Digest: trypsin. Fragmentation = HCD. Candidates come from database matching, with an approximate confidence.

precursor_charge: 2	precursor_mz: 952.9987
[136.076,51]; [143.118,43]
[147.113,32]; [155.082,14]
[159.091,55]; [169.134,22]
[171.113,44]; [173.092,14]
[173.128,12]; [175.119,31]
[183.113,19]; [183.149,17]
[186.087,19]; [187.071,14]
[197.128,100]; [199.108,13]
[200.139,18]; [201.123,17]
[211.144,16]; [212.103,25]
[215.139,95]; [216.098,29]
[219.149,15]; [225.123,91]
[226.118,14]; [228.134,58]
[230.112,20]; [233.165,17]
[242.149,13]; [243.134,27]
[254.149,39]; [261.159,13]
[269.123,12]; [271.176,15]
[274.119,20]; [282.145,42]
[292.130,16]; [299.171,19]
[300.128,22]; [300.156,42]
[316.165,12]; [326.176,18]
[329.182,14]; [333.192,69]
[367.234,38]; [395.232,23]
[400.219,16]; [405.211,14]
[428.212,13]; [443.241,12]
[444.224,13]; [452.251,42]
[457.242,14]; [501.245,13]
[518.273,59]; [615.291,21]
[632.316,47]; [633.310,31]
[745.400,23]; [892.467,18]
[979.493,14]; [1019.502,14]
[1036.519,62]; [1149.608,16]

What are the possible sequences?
{"EIGLGATNIGSFINGQWK": "99%"}

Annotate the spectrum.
[(143.12, "int IG-CO"), (147.11, "y(1)"), (155.08, "int AT-H2O"), (159.09, "W immonium"), (171.11, "int IG"), (173.09, "int AT"), (186.09, "int GQ"), (200.14, "int NI-CO"), (212.10, "int GAT-H2O"), (215.14, "a(2)"), (216.10, "int TN"), (225.12, "b(2)-H2O"), (228.13, "int NI"), (230.11, "int GAT"), (233.17, "int FI-CO"), (242.15, "int LGA"), (243.13, "b(2)"), (261.16, "int FI"), (274.12, "int GSF-H2O"), (282.15, "b(3)-H2O"), (292.13, "int GSF"), (299.17, "int GLGA"), (300.13, "int NGQ"), (300.16, "b(3)"), (316.17, "y(2)-NH3"), (329.18, "int TNI"), (333.19, "y(2)"), (395.23, "b(4)-H2O"), (400.22, "int ATNI"), (405.21, "int IGSF"), (443.24, "y(3)-H2O"), (444.22, "y(3)-NH3"), (452.25, "b(5)-H2O"), (501.25, "y(4)-NH3"), (518.27, "y(4)"), (615.29, "y(5)-NH3"), (632.32, "y(5)"), (745.40, "y(6)"), (892.47, "y(7)"), (979.49, "y(8)"), (1019.50, "y(9)-NH3"), (1036.52, "y(9)"), (1149.61, "y(10)")]

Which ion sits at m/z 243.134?
m/z 243.134 represents b(2), namely the first 2 residues (EI), charge 1+.

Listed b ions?
b2 and b3.

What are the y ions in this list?
y1, y2, y4, y5, y6, y7, y8, y9 and y10.